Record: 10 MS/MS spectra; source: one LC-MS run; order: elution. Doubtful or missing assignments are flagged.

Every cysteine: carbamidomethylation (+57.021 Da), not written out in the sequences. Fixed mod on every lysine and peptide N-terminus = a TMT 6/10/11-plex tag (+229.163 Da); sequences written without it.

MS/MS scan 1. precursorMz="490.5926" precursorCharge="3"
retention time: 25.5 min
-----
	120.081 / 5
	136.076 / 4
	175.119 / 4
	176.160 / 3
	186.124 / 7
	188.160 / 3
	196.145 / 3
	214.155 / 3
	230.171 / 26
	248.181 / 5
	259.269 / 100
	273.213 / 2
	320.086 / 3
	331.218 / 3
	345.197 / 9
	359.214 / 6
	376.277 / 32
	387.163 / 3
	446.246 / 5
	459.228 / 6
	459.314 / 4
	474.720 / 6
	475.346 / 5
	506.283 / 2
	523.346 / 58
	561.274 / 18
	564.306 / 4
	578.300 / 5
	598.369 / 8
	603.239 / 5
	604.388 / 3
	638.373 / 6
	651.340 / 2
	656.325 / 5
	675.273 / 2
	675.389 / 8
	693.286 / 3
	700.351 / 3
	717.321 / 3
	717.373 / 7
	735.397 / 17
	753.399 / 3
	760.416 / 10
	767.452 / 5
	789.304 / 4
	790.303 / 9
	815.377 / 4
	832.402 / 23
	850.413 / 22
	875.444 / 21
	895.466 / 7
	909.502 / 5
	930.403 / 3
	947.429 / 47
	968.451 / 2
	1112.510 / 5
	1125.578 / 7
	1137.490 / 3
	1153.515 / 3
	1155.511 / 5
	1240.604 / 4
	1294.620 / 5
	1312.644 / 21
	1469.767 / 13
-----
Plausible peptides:
#1 DTDRDN(deam)FK	99%
Fragment ions:
120.08: immonium F
230.17: tag ion
345.20: b1
376.28: y1
387.16: internal-DRD
446.25: b2
523.35: y2
561.27: b3
638.37: y3
700.35: b4-NH3
717.37: b4
735.40: y4-H2O
753.40: y4
815.38: b5-NH3
832.40: b5
909.50: y5
930.40: b6-NH3
947.43: b6
1125.58: y7
1469.77: parent

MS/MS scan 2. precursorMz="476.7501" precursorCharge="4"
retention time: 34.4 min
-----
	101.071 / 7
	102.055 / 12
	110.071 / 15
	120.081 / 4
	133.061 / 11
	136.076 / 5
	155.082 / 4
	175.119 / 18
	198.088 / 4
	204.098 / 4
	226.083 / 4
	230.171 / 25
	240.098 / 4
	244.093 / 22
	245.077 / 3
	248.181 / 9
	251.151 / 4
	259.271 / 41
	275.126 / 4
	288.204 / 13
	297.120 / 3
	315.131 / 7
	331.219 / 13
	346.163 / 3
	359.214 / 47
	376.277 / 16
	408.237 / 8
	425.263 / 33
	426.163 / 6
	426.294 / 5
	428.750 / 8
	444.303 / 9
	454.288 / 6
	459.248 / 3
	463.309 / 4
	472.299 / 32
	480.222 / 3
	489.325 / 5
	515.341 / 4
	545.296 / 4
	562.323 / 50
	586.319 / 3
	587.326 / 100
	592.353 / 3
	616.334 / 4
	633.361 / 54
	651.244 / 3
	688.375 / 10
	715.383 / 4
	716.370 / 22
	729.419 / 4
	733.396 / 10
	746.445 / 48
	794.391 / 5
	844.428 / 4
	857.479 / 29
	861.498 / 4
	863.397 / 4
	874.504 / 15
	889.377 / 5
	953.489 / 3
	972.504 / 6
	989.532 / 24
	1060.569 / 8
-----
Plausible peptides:
#1 ELDEQAN(deam)QLAHHLR	90%
Fragment ions:
101.07: immonium Q
102.06: immonium E
110.07: immonium H
175.12: y1
230.17: tag ion
244.09: internal-N(deam)Q
245.08: internal-DE
251.15: internal-HL
275.13: internal-HH
288.20: y2
315.13: internal-QAN(deam)
331.22: a1
346.16: internal-AHH
359.21: b1
408.24: y3-NH3
425.26: y3
444.30: a2
454.29: b2-H2O
459.25: internal-LAHH
472.30: b2
545.30: y4-NH3
562.32: y4
587.33: b3
616.33: y5-NH3
633.36: y5
688.38: a4
716.37: b4
729.42: y6-NH3
746.45: y6
844.43: b5
857.48: y7-NH3
874.50: y7
972.50: y8-NH3
989.53: y8
1060.57: y9

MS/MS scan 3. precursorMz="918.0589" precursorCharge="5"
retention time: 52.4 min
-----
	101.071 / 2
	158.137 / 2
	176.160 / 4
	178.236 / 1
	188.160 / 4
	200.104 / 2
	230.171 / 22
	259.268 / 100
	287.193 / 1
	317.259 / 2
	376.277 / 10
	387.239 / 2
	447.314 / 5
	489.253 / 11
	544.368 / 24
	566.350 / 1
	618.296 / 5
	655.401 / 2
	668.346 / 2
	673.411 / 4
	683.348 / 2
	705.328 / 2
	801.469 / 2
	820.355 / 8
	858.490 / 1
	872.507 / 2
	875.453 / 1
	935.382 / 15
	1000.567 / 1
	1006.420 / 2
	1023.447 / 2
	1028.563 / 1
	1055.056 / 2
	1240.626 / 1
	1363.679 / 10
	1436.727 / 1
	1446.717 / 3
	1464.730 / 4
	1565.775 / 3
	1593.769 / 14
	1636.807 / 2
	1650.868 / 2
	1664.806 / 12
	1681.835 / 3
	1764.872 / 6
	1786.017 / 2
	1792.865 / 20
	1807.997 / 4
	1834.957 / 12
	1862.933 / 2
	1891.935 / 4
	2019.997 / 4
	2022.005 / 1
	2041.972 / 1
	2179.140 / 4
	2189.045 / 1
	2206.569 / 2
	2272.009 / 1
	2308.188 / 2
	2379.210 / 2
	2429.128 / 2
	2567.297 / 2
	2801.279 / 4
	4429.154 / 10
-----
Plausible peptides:
#1 GSDESDDAKTEAQVQSTAEAGQDVAKEEQAQEPAK plus a sodium ion in place of a proton (+21.982 Da), site not determined	90%
Fragment ions:
101.07: immonium Q
200.10: internal-AQ
230.17: tag ion
287.19: b1
376.28: y1
447.31: y2
489.25: b3
544.37: y3
618.30: b4
655.40: y4-H2O
673.41: y4
705.33: b5
801.47: y5
820.36: b6
872.51: y6
935.38: b7
1000.57: y7
1006.42: b8
1363.68: b9
1436.73: a10
1446.72: b10-H2O
1464.73: b10
1565.78: a11
1593.77: b11
1636.81: a12
1664.81: b12
1764.87: a13
1786.02: y12
1792.87: b13
1891.94: b14
2020.00: b15
2179.14: y16
2308.19: y17
2379.21: y18
2567.30: y20
2801.28: b23

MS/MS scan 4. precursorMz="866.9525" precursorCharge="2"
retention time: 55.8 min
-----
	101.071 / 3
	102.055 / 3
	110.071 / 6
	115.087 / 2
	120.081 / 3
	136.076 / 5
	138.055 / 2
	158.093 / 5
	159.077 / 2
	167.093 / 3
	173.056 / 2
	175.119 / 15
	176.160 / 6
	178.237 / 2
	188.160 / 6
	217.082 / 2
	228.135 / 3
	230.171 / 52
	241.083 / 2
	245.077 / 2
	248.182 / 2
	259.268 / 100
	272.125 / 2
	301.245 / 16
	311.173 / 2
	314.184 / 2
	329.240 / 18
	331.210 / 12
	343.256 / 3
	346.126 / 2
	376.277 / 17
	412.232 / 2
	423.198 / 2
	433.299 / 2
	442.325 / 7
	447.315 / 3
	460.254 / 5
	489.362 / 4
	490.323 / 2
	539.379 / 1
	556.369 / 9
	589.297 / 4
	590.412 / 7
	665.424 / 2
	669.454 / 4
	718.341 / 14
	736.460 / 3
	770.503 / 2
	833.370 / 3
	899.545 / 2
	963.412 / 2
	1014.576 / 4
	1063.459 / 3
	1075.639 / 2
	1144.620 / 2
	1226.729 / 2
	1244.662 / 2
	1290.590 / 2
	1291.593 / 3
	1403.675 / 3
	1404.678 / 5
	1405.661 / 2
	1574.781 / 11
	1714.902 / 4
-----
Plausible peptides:
#1 VINLTEDEEEGVR selected as M+1	99%
Fragment ions:
102.06: immonium E
158.09: y1-NH3
175.12: y1
230.17: tag ion
301.25: a1
314.18: y3-NH3
329.24: b1
331.21: y3
346.13: internal-TED
442.33: b2
460.25: y4
556.37: b3
589.30: y5
669.45: b4
718.34: y6
770.50: b5
833.37: y7
899.55: b6
1014.58: b7
1063.46: y9
1290.59: y11
1291.59: y11 M+1
1403.68: y12
1404.68: y12 M+1

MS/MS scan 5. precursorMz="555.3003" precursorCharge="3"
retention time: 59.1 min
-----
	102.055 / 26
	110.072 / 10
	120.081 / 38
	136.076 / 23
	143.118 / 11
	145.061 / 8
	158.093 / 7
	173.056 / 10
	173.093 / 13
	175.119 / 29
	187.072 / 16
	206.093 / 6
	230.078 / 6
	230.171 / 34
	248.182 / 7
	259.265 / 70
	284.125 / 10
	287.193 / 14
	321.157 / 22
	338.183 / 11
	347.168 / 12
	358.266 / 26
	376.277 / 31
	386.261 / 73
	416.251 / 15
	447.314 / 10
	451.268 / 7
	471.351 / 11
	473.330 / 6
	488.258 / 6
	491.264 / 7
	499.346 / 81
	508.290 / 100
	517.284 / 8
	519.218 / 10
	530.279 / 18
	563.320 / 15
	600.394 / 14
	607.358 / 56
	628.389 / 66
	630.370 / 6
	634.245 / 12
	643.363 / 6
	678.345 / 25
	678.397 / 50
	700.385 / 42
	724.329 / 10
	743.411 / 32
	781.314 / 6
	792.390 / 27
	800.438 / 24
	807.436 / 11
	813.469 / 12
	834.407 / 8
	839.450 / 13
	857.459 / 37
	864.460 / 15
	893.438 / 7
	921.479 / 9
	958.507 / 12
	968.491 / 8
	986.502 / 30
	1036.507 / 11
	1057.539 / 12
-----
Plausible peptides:
#1 GVLEN(deam)GGEAVGLYR	99%
Fragment ions:
102.06: immonium E
136.08: immonium Y
145.06: internal-N(deam)G-CO
158.09: y1-NH3
173.06: internal-N(deam)G
175.12: y1
187.07: internal-GE
230.08: internal-N(deam)GG
230.17: tag ion
287.19: b1
321.16: y2-NH3
338.18: y2
358.27: a2
386.26: b2
451.27: y3
471.35: a3
491.26: y4-NH3
499.35: b3
508.29: y4
600.39: a4
607.36: y5
628.39: b4
678.40: y6
743.41: b5
800.44: b6
807.44: y7
839.45: b7-H2O
857.46: b7
864.46: y8
921.48: y9
958.51: a8
968.49: b8-H2O
986.50: b8
1036.51: y10
1057.54: b9

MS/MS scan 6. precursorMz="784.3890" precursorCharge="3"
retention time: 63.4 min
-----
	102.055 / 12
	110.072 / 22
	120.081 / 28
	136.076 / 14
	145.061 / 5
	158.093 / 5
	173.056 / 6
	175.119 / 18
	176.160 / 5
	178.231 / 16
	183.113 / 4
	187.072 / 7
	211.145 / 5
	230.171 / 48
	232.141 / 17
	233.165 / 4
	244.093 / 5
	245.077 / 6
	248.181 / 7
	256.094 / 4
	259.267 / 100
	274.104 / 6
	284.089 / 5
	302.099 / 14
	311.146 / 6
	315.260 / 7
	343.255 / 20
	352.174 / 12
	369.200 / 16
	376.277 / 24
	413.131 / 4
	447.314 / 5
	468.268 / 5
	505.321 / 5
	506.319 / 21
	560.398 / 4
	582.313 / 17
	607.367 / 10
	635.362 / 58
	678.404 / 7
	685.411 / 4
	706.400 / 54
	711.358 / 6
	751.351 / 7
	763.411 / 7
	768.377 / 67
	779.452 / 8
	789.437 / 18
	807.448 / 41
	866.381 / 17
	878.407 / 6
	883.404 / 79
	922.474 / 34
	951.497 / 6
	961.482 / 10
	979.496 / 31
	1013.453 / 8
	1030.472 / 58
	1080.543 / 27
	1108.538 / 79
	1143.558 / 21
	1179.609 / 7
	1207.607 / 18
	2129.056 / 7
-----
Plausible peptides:
#1 LYEATDGEVLFN(deam)GENVHGR selected as M+1	90%
Fragment ions:
102.06: immonium E
110.07: immonium H
120.08: immonium F
136.08: immonium Y
145.06: internal-DG-CO
158.09: y1-NH3
173.06: internal-DG
175.12: y1
187.07: internal-GE
230.17: tag ion
232.14: y2
244.09: internal-EN
256.09: internal-TDG-H2O
274.10: internal-TDG
284.09: internal-DGE-H2O
302.10: internal-DGE
315.26: a1
343.26: b1
352.17: y3-NH3
369.20: y3
468.27: y4
506.32: b2
582.31: y5
607.37: a3
635.36: b3
678.40: a4
706.40: b4
711.36: y6
751.35: y7-NH3
768.38: y7
779.45: a5
789.44: b5-H2O
807.45: b5
866.38: y8-NH3
883.40: y8
922.47: b6
951.50: a7
961.48: b7-H2O
979.50: b7
1013.45: y9-NH3
1030.47: y9
1080.54: a8
1108.54: b8
1143.56: y10
1179.61: a9
1207.61: b9

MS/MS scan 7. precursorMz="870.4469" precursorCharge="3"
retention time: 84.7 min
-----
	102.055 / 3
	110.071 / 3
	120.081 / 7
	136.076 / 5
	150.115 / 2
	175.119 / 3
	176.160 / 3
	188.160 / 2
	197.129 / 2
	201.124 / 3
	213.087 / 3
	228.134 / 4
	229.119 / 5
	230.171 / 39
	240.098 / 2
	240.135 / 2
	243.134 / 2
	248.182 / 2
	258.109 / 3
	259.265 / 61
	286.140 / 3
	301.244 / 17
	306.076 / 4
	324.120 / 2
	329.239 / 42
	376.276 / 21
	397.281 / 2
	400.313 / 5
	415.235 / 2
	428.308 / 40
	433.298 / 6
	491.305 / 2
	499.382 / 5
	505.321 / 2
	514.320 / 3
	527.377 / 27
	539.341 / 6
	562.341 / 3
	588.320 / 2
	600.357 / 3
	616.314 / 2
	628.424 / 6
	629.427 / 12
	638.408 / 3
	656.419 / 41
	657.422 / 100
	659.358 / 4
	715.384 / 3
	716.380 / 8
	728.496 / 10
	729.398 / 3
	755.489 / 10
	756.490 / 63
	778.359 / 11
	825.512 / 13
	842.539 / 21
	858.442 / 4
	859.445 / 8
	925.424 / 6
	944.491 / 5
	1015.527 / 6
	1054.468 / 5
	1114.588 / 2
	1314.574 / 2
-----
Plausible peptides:
#1 ELQDM(ox)SSYDLLDDSIVYK selected as M+1	35%
#2 other	65%
Fragment ions:
102.06: immonium E
136.08: immonium Y
230.17: tag ion
376.28: y1
539.34: y2
600.36: b3
638.41: y3
715.38: b4
1314.57: b9

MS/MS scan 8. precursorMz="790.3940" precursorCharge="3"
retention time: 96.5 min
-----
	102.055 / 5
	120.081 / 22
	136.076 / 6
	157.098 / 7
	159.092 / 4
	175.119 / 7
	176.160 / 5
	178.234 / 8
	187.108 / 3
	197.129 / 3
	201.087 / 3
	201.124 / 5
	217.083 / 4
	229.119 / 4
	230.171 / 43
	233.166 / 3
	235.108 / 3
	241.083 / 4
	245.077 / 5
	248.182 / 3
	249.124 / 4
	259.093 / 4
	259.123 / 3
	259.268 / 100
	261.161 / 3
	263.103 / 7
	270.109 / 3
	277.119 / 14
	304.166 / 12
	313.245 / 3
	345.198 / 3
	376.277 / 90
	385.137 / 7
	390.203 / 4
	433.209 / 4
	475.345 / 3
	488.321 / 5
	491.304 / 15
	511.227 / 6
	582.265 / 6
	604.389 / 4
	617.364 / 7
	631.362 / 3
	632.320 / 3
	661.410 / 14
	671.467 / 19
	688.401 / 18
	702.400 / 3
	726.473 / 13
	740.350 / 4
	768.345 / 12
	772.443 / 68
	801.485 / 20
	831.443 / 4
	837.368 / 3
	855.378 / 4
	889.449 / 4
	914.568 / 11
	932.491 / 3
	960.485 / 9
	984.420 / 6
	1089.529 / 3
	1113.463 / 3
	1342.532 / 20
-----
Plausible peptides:
#1 QDAWSEENDLLLAETVLR, carrying a potassium ion in place of a proton (+37.956 Da) at an undetermined site	40%
#2 other	60%
Fragment ions:
102.06: immonium E
159.09: immonium W
175.12: y1
230.17: tag ion
488.32: y4
617.36: y5
688.40: y6
801.49: y7
914.57: y8

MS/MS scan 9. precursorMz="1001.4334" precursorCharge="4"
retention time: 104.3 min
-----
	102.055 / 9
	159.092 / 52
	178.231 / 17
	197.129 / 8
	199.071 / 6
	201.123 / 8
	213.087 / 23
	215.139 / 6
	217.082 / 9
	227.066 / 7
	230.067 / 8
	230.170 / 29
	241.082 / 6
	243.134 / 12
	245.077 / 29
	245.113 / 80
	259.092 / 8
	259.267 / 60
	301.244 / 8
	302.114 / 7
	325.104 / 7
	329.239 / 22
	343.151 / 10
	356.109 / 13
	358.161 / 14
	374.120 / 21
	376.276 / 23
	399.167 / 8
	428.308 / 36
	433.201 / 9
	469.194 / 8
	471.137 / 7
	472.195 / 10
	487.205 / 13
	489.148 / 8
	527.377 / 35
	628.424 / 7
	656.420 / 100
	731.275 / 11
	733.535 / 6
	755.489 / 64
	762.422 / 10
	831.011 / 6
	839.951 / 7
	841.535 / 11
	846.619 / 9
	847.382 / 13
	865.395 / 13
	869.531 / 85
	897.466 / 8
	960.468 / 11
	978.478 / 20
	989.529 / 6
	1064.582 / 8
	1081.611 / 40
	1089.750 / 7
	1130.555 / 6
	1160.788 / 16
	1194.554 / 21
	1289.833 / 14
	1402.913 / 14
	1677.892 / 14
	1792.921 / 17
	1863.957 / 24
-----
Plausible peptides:
#1 VVVEVNPDWEEDDEEDWEDELDEELEDINPE	90%
Fragment ions:
102.06: immonium E
159.09: immonium W
213.09: internal-PD
215.14: internal-EL-CO
217.08: internal-ED-CO
227.07: internal-ED-H2O
230.17: tag ion
241.08: internal-EE-H2O
243.13: internal-EL
245.08: internal-ED
245.11: y2
259.09: internal-EE
301.24: a1
302.11: internal-DW
329.24: b1
356.11: internal-EED-H2O
358.16: internal-DEL
374.12: internal-EED
399.17: internal-PDW
428.31: b2
487.21: internal-EDEL
489.15: internal-EEDD
527.38: b3
628.42: a4
656.42: b4
755.49: b5
841.54: a6
869.53: b6
1064.58: b8-NH3
1081.61: b8

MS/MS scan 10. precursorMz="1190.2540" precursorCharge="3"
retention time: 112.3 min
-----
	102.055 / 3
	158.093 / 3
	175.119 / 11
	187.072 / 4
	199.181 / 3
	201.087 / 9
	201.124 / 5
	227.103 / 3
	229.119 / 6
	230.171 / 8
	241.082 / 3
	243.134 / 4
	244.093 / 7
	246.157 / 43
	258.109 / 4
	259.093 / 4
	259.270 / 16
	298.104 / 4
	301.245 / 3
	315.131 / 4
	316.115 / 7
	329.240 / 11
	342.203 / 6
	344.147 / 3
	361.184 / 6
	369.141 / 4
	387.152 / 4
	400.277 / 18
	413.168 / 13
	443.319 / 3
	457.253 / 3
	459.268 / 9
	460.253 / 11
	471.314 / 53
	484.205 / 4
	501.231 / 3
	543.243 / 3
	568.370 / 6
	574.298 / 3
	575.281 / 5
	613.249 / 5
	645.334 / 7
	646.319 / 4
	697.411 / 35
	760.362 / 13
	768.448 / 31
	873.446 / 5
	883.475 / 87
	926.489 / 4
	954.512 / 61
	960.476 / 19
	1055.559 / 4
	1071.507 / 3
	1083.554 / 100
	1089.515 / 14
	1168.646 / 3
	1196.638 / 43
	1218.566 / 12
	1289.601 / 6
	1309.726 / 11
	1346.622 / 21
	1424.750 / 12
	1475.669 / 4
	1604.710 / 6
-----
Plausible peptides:
#1 VAAPEADAELIDLDQAIEEGAEESLNADVN(deam)AR	99%
Fragment ions:
102.06: immonium E
158.09: y1-NH3
175.12: y1
187.07: internal-AD
201.09: internal-EA
201.12: internal-SL
227.10: internal-PE
229.12: internal-ID
230.17: tag ion
241.08: internal-EE-H2O
243.13: internal-EL
244.09: internal-DQ
246.16: y2
258.11: internal-ADA
259.09: internal-EE
298.10: internal-EAD-H2O
301.25: a1
315.13: internal-DQA
316.12: internal-EAD
329.24: b1
342.20: internal-LID
344.15: internal-DLD
361.18: y3
387.15: internal-EADA
400.28: b2
413.17: internal-PEAD
443.32: a3
460.25: y4
471.31: b3
484.21: internal-PEADA
568.37: b4
575.28: y5
613.25: internal-PEADAE
646.32: y6
697.41: b5
760.36: y7
768.45: b6
873.45: y8
883.48: b7
954.51: b8
960.48: y9
1055.56: a9
1071.51: y10-H2O
1083.55: b9
1089.52: y10
1168.65: a10
1196.64: b10
1218.57: y11
1289.60: y12
1309.73: b11
1346.62: y13
1424.75: b12
1475.67: y14
1604.71: y15

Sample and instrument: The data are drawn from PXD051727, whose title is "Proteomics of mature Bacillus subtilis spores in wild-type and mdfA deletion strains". Sample: Bacillus subtilis PY79. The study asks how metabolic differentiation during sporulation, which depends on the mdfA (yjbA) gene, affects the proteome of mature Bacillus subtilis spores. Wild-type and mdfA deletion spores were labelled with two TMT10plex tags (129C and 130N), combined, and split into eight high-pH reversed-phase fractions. Digestion: trypsin. Instrument used: Orbitrap Fusion.